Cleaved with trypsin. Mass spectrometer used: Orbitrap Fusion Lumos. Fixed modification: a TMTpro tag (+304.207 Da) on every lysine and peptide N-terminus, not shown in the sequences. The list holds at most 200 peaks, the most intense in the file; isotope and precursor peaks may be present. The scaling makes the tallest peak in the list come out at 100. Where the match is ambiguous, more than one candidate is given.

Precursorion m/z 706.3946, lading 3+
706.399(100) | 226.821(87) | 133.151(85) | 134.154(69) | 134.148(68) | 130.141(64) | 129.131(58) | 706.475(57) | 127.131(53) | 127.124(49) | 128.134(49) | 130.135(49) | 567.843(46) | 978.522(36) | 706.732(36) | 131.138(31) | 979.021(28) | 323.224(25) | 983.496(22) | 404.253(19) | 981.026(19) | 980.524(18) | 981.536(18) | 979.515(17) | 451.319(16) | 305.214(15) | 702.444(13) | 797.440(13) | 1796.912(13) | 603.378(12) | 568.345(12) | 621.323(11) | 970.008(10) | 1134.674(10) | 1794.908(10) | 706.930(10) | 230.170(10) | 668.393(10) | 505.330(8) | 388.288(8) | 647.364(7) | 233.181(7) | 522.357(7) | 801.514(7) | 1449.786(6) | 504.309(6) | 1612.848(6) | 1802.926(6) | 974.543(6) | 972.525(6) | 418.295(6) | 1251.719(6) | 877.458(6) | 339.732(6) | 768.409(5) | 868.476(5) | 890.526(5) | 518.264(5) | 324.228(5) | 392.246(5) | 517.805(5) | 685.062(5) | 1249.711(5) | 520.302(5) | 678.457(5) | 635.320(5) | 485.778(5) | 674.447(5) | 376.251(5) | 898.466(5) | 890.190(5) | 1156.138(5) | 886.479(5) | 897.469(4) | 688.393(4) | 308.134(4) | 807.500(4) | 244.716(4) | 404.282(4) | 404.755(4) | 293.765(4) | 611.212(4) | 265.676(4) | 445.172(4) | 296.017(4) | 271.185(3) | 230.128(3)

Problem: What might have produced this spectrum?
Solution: {"SLYEADLVDEAKR": "99%"}

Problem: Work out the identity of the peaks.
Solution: [(127.124, "tag reporter"), (127.131, "tag reporter"), (128.134, "tag reporter"), (129.131, "tag reporter"), (130.135, "tag reporter"), (130.141, "tag reporter"), (131.138, "tag reporter"), (133.151, "tag reporter"), (134.148, "tag reporter"), (134.154, "tag reporter"), (305.214, "whole tag"), (339.732, "y3(2+)"), (392.246, "b1"), (404.253, "y4(2+)"), (404.755, "y4(2+)+i"), (505.330, "b2"), (567.843, "y7(2+)"), (568.345, "y7(2+)+i"), (668.393, "b3"), (678.457, "y3"), (706.399, "parent(3+)"), (706.732, "parent(3+)+i"), (797.440, "b4"), (807.500, "y4"), (868.476, "b5"), (983.496, "b6"), (1134.674, "y7"), (1249.711, "y8"), (1449.786, "y10"), (1612.848, "y11")]

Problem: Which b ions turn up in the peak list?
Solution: b1, b2, b3, b4, b5 and b6.

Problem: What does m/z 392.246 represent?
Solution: The ion at m/z 392.246 is b1, corresponding to the first residue (S), charge 1+.